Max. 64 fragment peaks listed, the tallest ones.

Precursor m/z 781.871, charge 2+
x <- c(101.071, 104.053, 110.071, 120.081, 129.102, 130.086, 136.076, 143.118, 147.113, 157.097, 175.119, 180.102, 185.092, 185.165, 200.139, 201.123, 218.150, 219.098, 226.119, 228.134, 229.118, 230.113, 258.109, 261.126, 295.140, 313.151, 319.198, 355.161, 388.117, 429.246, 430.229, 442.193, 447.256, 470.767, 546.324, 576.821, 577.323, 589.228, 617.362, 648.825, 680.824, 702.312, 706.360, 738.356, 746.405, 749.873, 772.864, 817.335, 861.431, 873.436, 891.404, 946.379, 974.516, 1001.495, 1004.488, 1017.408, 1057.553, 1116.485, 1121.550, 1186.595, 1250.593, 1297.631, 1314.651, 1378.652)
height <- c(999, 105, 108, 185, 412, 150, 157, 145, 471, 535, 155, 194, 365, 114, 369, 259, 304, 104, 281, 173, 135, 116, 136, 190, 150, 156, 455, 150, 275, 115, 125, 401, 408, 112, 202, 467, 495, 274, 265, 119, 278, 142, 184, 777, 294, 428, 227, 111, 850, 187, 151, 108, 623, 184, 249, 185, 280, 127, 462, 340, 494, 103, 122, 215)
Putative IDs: {"SPQEM(+15.99)IDEAVQTAK": 0.99}
Chemical formula: C64H107N17O26S | Calculated monoisotopic mass: 1561.7294 Da | Bonds covered: 13 of 13 | Measured neutral mass: 1561.727 Da
Labelled peaks: 101.071 [imm(Q)], 104.053 [imm(M)], 129.102 [y1-H2O], 130.086 [y1-NH3], 147.113 [y1], 157.097 [a2], 185.092 [b2], 200.139 [y2-H2O], 201.123 [y2-NH3], 218.150 [y2], 226.119 [int. PQ], 228.134 [int. VQ], 229.118 [int. ID], 230.113 [int. QT], 258.109 [int. QE], 261.126 [int. M(+15.99)I], 295.140 [b3-H2O], 313.151 [b3], 319.198 [y3], 355.161 [int. PQE], 429.246 [y4-H2O], 430.229 [y4-NH3], 442.193 [b4], 447.256 [y4], 546.324 [y5], 589.228 [b5], 617.362 [y6], 680.824 [y12-H2O^2], 702.312 [b6], 706.360 [y13-CH4SO^2], 738.356 [y13^2], 746.405 [y7], 749.873 [p-CH4SO^2], 772.864 [p-H2O^2], 817.335 [b7], 861.431 [y8], 946.379 [b8], 974.516 [y9], 1057.553 [y10-CH4SO], 1116.485 [b10], 1121.550 [y10], 1186.595 [y11-CH4SO], 1250.593 [y11], 1314.651 [y12-CH4SO], 1378.652 [y12]

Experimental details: The digest was prepared with trypsin. Measured on Orbitrap Exploris 480 (HCD).